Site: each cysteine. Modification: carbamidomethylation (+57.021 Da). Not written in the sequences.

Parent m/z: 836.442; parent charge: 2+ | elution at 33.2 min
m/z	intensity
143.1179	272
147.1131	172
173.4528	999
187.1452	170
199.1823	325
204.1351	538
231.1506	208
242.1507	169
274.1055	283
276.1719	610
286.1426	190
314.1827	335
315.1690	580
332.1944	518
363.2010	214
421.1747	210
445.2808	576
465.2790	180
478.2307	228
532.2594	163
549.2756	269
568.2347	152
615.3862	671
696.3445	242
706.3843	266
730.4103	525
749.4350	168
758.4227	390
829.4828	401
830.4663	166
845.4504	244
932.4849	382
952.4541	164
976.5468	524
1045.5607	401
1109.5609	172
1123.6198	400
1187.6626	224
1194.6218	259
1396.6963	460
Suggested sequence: FKSDAFFVDGLLQGK
Certainty: 0.99
Formula: C79H118N18O22
Matched intensity: 60%
Cleavages seen: 12 of 14
Measured neutral mass: 1670.869 Da
Peaks accounted for: {"y1": 147.1131, "y2": 204.1351, "y3": 332.1944, "y4": 445.2808, "y6": 615.3862, "y7": 730.4103, "y8": 829.4828, "y9": 976.5468, "y10": 1123.6198, "y13": 1396.6963, "b2": 276.1719, "b3": 363.2010, "b4": 478.2307, "b5": 549.2756, "b6": 696.3445, "y3-H2O": 314.1827, "y3-NH3": 315.1690, "int(LQ)": 242.1507, "int(SDA)": 274.1055, "int(DGL)": 286.1426, "int(SDAF)": 421.1747}

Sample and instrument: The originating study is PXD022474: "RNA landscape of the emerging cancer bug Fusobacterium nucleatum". Taxonomy: Fusobacterium nucleatum subsp. nucleatum ATCC 23726. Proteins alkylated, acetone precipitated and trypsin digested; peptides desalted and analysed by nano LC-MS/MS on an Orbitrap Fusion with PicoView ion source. For digestion, trypsin was used. MS2 spectra: HCD, acquired on Orbitrap Fusion.